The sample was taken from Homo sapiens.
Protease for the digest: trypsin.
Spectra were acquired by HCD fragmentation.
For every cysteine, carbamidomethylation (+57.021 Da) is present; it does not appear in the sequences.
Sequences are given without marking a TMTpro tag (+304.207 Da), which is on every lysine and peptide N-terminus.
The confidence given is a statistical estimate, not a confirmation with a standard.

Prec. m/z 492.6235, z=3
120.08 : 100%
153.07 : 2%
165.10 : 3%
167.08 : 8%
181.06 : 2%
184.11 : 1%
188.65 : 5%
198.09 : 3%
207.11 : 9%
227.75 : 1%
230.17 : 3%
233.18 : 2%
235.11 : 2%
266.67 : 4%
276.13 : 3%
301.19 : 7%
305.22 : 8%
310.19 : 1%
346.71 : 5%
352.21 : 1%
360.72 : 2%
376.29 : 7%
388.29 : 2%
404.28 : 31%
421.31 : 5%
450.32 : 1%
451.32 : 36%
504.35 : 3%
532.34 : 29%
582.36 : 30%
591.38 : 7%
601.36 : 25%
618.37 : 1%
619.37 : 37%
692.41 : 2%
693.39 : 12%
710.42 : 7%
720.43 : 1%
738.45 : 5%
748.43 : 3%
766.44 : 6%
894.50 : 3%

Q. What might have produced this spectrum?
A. VQSFQMK
Confidence in the match: 0.99

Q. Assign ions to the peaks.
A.
- imm(F), 120.08
- int. SF-CO, 207.11
- int. SF, 235.11
- int. FQ, 276.13
- whole tag, 305.22
- a(1), 376.29
- b(1), 404.28
- y(1), 451.32
- a(2), 504.35
- b(2), 532.34
- y(2), 582.36
- a(3), 591.38
- b(3)-H2O, 601.36
- b(3), 619.37
- y(3)-H2O, 692.41
- y(3)-NH3, 693.39
- y(3), 710.42
- a(4), 738.45
- b(4)-H2O, 748.43
- b(4), 766.44
- b(5), 894.50

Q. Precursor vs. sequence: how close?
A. With a calculated m/z of 492.6227, the error comes to +1.6 ppm.

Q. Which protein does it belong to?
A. Vacuolar protein sorting-associated protein 35 (VPS35, Q96QK1), residues 25 to 31.